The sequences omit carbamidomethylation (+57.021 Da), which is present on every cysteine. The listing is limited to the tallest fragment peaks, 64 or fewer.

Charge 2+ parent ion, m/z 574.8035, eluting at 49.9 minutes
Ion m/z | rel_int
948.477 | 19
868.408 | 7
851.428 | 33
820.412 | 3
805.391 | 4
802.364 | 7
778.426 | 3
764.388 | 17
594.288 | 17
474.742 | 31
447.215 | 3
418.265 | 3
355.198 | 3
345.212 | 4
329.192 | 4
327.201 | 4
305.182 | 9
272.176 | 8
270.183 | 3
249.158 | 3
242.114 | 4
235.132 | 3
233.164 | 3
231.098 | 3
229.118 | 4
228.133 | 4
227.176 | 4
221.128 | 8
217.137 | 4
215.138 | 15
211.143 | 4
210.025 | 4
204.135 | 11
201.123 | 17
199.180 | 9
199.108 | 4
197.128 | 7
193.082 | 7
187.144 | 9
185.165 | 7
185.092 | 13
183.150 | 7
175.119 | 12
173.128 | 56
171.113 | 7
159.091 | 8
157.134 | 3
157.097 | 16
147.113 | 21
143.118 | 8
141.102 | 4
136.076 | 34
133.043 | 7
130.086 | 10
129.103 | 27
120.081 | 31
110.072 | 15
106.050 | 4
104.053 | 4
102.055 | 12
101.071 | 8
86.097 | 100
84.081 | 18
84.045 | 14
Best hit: SIPSGIFQGDK (prob. 99%)
Mods: none
Theoretical neutral mass: 1147.5873 Da
Precursor error: +4.4 ppm
Share of listed intensity explained: 64%
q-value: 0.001
Measured neutral mass: 1147.592 Da
Order taken from the database: S1-I2, G5-I6, Q8-D10
Annotated peaks: [(147.11, "y1"), (447.22, "y4"), (594.29, "y5"), (764.39, "y7"), (851.43, "y8"), (948.48, "y9"), (474.74, "y9²⁺"), (201.12, "b2"), (129.10, "y1-H2O"), (130.09, "y1-NH3"), (173.13, "a2"), (270.18, "a3"), (143.12, "int. GI-CO"), (157.10, "int. PS-CO"), (171.11, "int. GI"), (183.15, "int. IP-CO"), (185.09, "int. PS"), (211.14, "int. IP"), (242.11, "int. PSG"), (355.20, "int. IPSG"), (84.05, "immonium Q-NH3"), (84.08, "immonium K-NH3"), (86.10, "immonium L/I"), (101.07, "immonium Q"), (120.08, "immonium F")]

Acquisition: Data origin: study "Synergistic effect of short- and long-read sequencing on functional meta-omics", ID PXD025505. Conditions of this sample: organism: human gut metagenome; material: feces; clinical group: healthy; extract: protein fraction from sequential DNA/RNA/protein extraction, in-gel tryptic digest. Digestion: trypsin. Spectrometer: Q Exactive HF.